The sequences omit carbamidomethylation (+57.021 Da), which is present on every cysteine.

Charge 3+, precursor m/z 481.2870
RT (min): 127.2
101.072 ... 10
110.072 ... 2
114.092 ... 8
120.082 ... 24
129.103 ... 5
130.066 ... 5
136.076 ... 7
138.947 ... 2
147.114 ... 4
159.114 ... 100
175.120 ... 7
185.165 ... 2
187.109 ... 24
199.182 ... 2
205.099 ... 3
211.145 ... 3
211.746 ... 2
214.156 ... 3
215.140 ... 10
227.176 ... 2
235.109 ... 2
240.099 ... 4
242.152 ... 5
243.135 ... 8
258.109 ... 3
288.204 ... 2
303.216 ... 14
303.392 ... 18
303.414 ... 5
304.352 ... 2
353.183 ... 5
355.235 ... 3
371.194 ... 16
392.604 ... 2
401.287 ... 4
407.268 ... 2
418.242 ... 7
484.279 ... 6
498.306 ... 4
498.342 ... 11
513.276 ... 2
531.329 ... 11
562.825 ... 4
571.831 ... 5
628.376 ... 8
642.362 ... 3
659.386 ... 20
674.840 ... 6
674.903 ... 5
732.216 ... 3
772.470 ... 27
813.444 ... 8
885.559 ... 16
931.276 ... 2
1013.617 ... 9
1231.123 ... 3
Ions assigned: imm(Q) at 101.072 | y1-18 at 129.103 | y1 at 147.114 | a2 at 159.114 | b2 at 187.109 | int. LL-28 at 199.182 | int. QL-28 at 214.156 | int. LE-28 at 215.140 | int. LL at 227.176 | int. EQ-18 at 240.099 | int. QL at 242.152 | int. LE at 243.135 | int. EQ at 258.109 | y2 at 303.216 | int. LEQ-18 at 353.183 | int. QLL at 355.235 | int. LEQ at 371.194 | y3 at 418.242 | int. LEQL at 484.279 | y8-18^2+ at 498.306 | y4 at 531.329 | y9-18^2+ at 562.825 | y9^2+ at 571.831 | y10^2+ at 628.376 | y5-17 at 642.362 | y5 at 659.386 | y6 at 772.470 | y7 at 885.559 | y8 at 1013.617
Sequences that fit:
- SVLEQLLQIDRK (99%)
Theoretical neutral mass: 1440.8300 Da; Precursor error: +6.3 ppm; Explained intensity: 70%; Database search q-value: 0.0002; Protein: Probable cytochrome P450 12c1, mitochondrial (Cyp12c1, Q9VVR9); Location: 300-311; Organism: Drosophila melanogaster; Precursor neutral mass: 1440.839 Da; Residues whose order the peaks leave open: S1-V2

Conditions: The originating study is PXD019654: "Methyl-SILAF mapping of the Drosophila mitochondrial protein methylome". Biological source: Drosophila melanogaster. Protease for the digest: trypsin. The experiment used HCD for fragmentation.